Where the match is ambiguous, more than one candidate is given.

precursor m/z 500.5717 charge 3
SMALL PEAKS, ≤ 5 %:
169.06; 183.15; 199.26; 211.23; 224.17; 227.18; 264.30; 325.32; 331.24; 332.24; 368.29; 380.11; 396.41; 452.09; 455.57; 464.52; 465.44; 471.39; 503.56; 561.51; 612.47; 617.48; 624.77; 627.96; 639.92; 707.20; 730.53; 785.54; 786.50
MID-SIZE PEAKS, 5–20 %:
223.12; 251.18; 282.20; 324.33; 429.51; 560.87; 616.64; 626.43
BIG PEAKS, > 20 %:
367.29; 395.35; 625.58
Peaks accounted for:
y(3) +PSK: 331.24
y(7): 730.53
y(9)(2+) +FK: 503.56
y(10)(2+) +D: 560.87
y(11)(2+) +E: 625.58
y(12)(2+) +Y: 707.20
b(2) +SY: 251.18
y(11)-H2O(2+): 616.64
a(2): 223.12
Match: SYEDFKGDVQPSK (0.99)
Modifications: none
Molecular formula: C66H98N16O24
Explained intensity: 49%
Bonds covered: 6 of 12
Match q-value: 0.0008
Order not shown by the fragments: F5-K6, G7-Q10, P11-K13

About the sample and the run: The sample was taken from Arabidopsis thaliana. The proteins had been digested by trypsin. MS/MS acquired on LTQ Orbitrap Velos. MS2 resolution: low (0.5 m/z tolerance).